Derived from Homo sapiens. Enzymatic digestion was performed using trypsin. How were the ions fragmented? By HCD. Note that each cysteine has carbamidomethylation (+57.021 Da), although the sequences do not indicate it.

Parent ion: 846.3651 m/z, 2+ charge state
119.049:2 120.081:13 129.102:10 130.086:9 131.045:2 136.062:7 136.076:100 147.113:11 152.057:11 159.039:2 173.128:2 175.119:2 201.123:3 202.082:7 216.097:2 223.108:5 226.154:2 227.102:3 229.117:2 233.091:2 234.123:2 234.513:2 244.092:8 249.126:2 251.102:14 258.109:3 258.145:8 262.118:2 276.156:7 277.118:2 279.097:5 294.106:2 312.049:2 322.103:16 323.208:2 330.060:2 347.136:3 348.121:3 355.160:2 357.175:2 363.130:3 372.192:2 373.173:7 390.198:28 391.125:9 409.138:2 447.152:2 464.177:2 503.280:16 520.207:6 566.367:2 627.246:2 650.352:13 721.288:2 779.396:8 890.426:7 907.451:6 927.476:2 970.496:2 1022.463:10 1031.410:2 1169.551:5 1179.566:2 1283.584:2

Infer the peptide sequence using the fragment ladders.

Given a precursor m/z of 846.3651 and a charge of 2+, the neutral mass equals 1690.716 Da.

The y series goes from the C-terminus, and its starting value is water plus a proton (19.018):
y1 147.113: +128.095 = K
y2 276.156: +129.043 = E
y3 390.198: +114.042 = N
y4 503.280: +113.082 = L/I
y5 650.352: +147.072 = F
y6 779.396: +129.044 = E
y7 907.451: +128.055 = Q
y8 1022.463: +115.012 = D
y9 1169.551: +147.088 = F
y10 1283.584: +114.033 = N
The gap from the last y ion to the whole peptide (MH+) is 408.14, which corresponds to a gap, left open

b series, read from the N-terminus, beginning at a proton (1.007):
b1 159.039: +158.032 = D with the terminal +43.01
b2 322.103: +163.064 = Y
b3 409.138: +87.035 = S

Match: [Carbamyl]-DYSNFDQEFLNEK, calculated mass 1690.711 Da. The ladders do not distinguish L from I.

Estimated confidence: 0.99
Annotated peaks: 120.081 imm. F | 129.102 y1-H2O | 130.086 y1-NH3 | 131.045 a1 | 136.076 imm. Y | 147.113 y1 | 159.039 b1 | 202.082 int SN | 216.097 int DQ-CO | 223.108 int YS-CO | 233.091 int YS-H2O | 234.123 int NF-CO | 244.092 int DQ | 249.126 int EF-CO | 251.102 int YS | 258.109 int QE | 258.145 y2-H2O | 262.118 int NF | 276.156 y2 | 277.118 int EF | 294.106 a2 | 322.103 b2 | 357.175 int LNE | 372.192 y3-H2O | 373.173 y3-NH3 | 390.198 y3 | 391.125 b3-H2O | 409.138 b3 | 464.177 int SNFD | 503.280 y4 | 520.207 int FDQE | 650.352 y5 | 779.396 y6 | 890.426 y7-NH3 | 907.451 y7 | 1022.463 y8 | 1169.551 y9 | 1283.584 y10